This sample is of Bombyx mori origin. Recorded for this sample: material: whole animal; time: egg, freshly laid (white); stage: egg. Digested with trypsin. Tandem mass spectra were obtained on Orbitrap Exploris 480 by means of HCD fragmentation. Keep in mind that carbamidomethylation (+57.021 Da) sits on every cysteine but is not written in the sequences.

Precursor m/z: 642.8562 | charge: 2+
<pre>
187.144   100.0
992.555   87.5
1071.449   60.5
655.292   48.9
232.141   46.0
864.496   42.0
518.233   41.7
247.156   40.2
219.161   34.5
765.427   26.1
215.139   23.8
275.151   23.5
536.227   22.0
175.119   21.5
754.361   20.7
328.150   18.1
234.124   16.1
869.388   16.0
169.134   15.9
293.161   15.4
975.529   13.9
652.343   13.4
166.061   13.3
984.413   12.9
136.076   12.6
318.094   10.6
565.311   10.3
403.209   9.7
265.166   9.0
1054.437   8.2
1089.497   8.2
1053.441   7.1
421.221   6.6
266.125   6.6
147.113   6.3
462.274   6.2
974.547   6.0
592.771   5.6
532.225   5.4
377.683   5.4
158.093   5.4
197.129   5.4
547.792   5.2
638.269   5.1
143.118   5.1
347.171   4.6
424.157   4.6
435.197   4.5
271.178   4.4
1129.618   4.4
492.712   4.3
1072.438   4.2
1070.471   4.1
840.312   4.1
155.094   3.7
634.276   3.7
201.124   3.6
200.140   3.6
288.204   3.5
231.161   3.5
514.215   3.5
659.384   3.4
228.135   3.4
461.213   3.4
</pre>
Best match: (+42.01)-IHQVISYNLR
Assignment confidence: 0.80
Runners-up: none found
Precursor neutral mass: 1283.698 Da
Matched peaks: 136.076 is imm(Y); 158.093 is y1-17; 175.119 is y1; 265.166 is a2; 271.178 is y2-17; 275.151 is b2-18; 288.204 is y2; 293.161 is b2; 403.209 is b3-18; 421.221 is b3; 565.311 is y4; 652.343 is y5; 765.427 is y6; 864.496 is y7; 974.547 is y8-18; 975.529 is y8-17; 992.555 is y8; 1129.618 is y9